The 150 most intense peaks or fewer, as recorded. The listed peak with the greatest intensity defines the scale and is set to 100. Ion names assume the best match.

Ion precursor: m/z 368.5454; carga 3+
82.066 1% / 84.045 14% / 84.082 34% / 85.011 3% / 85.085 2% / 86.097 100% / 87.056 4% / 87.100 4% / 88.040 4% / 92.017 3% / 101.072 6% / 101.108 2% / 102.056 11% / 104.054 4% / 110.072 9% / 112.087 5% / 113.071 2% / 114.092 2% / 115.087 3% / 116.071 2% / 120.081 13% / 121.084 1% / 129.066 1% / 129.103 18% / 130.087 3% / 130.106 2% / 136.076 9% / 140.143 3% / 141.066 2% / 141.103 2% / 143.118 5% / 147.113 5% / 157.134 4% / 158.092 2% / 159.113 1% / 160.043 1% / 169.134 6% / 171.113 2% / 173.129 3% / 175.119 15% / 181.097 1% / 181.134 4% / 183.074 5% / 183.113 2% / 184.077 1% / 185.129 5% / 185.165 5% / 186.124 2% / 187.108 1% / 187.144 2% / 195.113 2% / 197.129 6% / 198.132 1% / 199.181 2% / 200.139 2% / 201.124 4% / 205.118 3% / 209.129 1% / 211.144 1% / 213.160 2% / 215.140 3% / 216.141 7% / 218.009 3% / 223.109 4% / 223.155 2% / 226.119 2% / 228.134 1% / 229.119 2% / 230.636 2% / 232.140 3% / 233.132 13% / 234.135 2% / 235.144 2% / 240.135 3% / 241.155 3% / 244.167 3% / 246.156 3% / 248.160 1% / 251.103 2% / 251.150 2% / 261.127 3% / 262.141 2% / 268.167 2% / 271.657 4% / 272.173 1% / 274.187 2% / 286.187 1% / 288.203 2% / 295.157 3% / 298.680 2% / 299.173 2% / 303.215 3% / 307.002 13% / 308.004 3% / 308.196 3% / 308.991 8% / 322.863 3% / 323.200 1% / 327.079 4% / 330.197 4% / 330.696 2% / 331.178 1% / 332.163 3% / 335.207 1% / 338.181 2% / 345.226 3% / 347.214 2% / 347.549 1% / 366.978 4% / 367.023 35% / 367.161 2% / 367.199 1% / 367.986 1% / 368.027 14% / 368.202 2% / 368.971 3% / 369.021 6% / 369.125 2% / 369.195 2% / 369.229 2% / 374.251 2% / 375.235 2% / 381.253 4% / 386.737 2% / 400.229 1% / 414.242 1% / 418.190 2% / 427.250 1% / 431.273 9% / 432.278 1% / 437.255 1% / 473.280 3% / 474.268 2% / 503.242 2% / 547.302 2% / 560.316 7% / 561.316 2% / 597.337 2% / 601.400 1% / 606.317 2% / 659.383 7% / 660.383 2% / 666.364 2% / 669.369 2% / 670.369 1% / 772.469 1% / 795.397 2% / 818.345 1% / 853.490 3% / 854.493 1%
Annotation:
- 84.045: imm. E-H2O
- 84.082: imm. K-NH3
- 85.085: imm. K-NH3 isotope
- 86.097: imm. L/I
- 87.100: imm. L/I isotope
- 101.108: imm. K
- 102.056: imm. E
- 104.054: imm. M
- 112.087: imm. R-NH3
- 158.092: y1-NH3+
- 175.119: y1+
- 197.129: b2-CH4SO+
- 198.132: b2-CH4SO+ isotope
- 216.141: y4++
- 233.132: a2+
- 234.135: a2+ isotope
- 261.127: b2+
- 268.167: b3-CH4SO+
- 271.657: y5-H2O++
- 286.187: y2-NH3+
- 303.215: y2+
- 330.197: y6++
- 330.696: y6++ isotope
- 332.163: b3+
- 347.214: precursor-CH4SO+++
- 347.549: precursor-CH4SO+++ isotope
- 374.251: y3+
- 381.253: b4-CH4SO+
- 386.737: y7++
- 414.242: y4-NH3+
- 431.273: y4+
- 432.278: y4+ isotope
- 560.316: y5+
- 561.316: y5+ isotope
- 659.383: y6+
- 660.383: y6+ isotope
- 772.469: y7+
First choice: M[Oxidation]IALVEGAKR, probability 0.99
Modified residues: oxidation on M1 | Mass error: -2.3 ppm | Intensity explained: 44% | Bonds covered: 8 of 9 | Precursor neutral mass: 1102.614 Da

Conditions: The enzyme used for digestion was trypsin. Tandem mass spectra were obtained on Q Exactive HF by means of HCD fragmentation.